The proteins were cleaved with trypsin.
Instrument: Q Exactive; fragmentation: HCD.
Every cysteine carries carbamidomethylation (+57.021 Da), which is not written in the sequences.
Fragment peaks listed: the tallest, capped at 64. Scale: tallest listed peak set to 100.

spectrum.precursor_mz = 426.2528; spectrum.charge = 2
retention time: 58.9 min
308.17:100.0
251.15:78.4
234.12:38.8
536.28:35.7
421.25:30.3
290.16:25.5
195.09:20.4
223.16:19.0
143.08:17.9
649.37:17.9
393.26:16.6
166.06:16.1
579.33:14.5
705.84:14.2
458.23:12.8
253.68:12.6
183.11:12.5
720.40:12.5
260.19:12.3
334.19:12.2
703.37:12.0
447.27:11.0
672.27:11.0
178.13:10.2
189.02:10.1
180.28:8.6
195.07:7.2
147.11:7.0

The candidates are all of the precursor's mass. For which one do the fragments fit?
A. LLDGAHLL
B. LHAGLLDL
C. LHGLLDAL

C, namely LHGLLDAL. The b and y ion matches total 1 for A, 2 for B and 5 for C.

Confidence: 90%
Labelled peaks:
251.15  b2
308.17  b3
421.25  b4
649.37  b6
720.40  b7
290.16  b3-H2O
223.16  a2
393.26  a4
195.09  internal HG